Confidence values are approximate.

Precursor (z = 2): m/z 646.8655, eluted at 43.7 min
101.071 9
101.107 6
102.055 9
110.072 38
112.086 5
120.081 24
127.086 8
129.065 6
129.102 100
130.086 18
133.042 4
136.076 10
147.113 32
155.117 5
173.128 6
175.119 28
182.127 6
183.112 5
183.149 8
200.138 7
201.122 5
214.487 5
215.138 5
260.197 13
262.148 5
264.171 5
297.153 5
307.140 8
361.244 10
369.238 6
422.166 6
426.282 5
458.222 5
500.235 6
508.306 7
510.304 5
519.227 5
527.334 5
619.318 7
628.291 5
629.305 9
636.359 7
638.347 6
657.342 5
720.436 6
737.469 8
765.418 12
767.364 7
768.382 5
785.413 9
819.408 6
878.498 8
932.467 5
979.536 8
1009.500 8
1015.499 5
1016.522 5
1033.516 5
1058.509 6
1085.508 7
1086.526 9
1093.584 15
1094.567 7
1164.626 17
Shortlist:
1) KANTLEQFTLK	99%
Theoretical neutral mass: 1291.7136 Da | Cleavages seen: 10 of 10 | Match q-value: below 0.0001 | From protein: Major facilitator superfamily (MFS) profile domain-containing protein (DPMN_092020, A0A9D4R0J4) | Residues: 312-322 | Protein's organism: Dreissena polymorpha
Peak labels: immonium Q = 101.071 | a1 = 101.107 | immonium E = 102.055 | immonium F = 120.081 | y1-H2O = 129.102 | y1-NH3 = 130.086 | y1 = 147.113 | b2-H2O = 182.127 | b2-NH3 = 183.112 | b2 = 200.138 | y2 = 260.197 | b3-NH3 = 297.153 | y3 = 361.244 | int(NTLE) = 458.222 | y4 = 508.306 | b5-H2O = 510.304 | y5 = 636.359 | prec-NH3(2+) = 638.347 | y6 = 765.418 | b7-NH3 = 768.382 | b7 = 785.413 | y7 = 878.498 | b8 = 932.467 | y8 = 979.536 | b9-NH3 = 1016.522 | b9 = 1033.516 | y9 = 1093.584 | y10 = 1164.626

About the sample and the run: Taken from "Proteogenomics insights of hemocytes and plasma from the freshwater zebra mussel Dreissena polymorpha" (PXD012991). Species sampled: Dreissena polymorpha. Peptides were generated by digestion with trypsin. For these measurements the instrument was Q Exactive.